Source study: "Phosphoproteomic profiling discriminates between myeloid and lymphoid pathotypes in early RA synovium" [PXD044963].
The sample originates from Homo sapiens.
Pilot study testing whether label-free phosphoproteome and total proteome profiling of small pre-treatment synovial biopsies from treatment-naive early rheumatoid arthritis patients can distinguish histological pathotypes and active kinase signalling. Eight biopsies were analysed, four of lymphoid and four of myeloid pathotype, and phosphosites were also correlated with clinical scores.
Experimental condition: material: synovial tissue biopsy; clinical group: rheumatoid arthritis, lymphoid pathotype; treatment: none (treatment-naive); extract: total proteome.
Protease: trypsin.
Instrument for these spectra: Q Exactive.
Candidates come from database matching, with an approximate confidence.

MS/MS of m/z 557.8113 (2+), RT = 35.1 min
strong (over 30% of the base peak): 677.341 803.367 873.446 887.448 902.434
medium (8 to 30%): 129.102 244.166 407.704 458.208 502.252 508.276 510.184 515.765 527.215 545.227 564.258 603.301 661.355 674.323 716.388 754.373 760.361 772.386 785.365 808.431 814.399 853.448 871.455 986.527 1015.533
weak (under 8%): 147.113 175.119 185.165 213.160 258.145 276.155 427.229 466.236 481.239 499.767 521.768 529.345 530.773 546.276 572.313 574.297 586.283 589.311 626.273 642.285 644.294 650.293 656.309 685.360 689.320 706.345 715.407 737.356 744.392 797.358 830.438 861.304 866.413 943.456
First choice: VKGDADVSVPK, 0.90
Elemental formula: C48H83N13O17 | Share of listed intensity explained: 33% | Taxon: Homo sapiens | Precursor neutral mass: 1113.608 Da | Residues the ladder does not order: A5-D6
Annotation: y1-H2O = 129.102, y1 = 147.113, y2 = 244.166, b9-H2O^2 = 427.229, y10-NH3^2 = 499.767, y10^2 = 508.276, y5 = 529.345, b6 = 586.283, b7 = 685.360, y7 = 715.407, a8 = 744.392, b8-H2O = 754.373, b8 = 772.386, y8 = 830.438, b9-H2O = 853.448, b9 = 871.455, y9 = 887.448, y10 = 1015.533